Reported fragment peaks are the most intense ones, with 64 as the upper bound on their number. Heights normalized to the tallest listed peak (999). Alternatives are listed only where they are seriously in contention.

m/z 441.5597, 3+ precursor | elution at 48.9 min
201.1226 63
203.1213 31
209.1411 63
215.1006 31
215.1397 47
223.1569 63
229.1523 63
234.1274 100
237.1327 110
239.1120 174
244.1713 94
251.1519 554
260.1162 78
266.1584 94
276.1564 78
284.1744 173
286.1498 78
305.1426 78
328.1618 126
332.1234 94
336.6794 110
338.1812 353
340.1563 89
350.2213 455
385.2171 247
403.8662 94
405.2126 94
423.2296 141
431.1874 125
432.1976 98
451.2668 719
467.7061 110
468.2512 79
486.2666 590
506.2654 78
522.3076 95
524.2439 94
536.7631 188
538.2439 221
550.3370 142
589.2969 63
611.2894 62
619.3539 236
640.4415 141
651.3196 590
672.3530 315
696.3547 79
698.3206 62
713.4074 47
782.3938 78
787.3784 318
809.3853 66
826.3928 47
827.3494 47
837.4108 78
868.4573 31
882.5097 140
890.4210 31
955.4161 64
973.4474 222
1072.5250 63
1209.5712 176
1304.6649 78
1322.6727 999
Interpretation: IHVWDWTTHK - 0.99
Precursor mass error: +0.4 ppm
Bonds covered: 8 of 9
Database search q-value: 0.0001
Identified fragments:
284.1744	y2
385.2171	y3
486.2666	y4
672.3530	y5
336.6794	y5^2+
787.3784	y6
973.4474	y7
1072.5250	y8
536.7631	y8^2+
1209.5712	y9
403.8662	y9^3+
251.1519	b2
350.2213	b3
651.3196	b5
837.4108	b6
468.2512	y4-18
328.1618	y5-17^2+
223.1569	a2
1322.6727	prec
538.2439	int. HVWD

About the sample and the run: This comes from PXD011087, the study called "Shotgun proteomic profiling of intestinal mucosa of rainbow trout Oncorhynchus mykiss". Species: Oncorhynchus mykiss. Conditions of this sample: material: posterior intestinal mucosa; treatment: Yersinia ruckeri biotype 1 (CSF007-82) bath exposure; time: 3 days post exposure; extract: FASP tryptic digest. The peptides come from proteins digested with trypsin. The experiment used TripleTOF 5600 as its mass spectrometer.